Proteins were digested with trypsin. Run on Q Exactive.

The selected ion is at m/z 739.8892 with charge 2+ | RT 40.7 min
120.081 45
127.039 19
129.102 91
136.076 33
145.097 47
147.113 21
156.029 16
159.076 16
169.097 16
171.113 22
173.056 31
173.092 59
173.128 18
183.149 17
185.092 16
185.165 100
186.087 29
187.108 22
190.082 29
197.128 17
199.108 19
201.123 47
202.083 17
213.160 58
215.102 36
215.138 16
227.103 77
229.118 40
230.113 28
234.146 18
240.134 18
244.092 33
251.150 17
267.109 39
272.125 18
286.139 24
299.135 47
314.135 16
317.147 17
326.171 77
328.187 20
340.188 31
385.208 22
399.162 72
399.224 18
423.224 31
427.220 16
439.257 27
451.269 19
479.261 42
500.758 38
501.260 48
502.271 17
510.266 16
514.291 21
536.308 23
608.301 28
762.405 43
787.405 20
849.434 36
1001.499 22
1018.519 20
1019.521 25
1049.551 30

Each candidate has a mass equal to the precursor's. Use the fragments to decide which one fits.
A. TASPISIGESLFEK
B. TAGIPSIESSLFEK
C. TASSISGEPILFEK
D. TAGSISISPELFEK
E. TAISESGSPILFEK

Option D. Count of matched b and y ions: 4 for A, 5 for B, 6 for C, 9 for D and 4 for E.

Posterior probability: 99%
Fragment assignments:
* 129.102 = y1-18
* 173.092 = b2
* 299.135 = b4-18
* 145.097 = a2
* 120.081 = imm(F)
* 762.405 = y6
* 849.434 = y7
* 340.188 = internal PEL
* 423.224 = y3
* 1049.551 = y9
* 230.113 = b3
* 536.308 = y4
* 385.208 = internal SISP
* 147.113 = y1
* 317.147 = b4
* 314.135 = internal SPE
* 427.220 = internal ISPE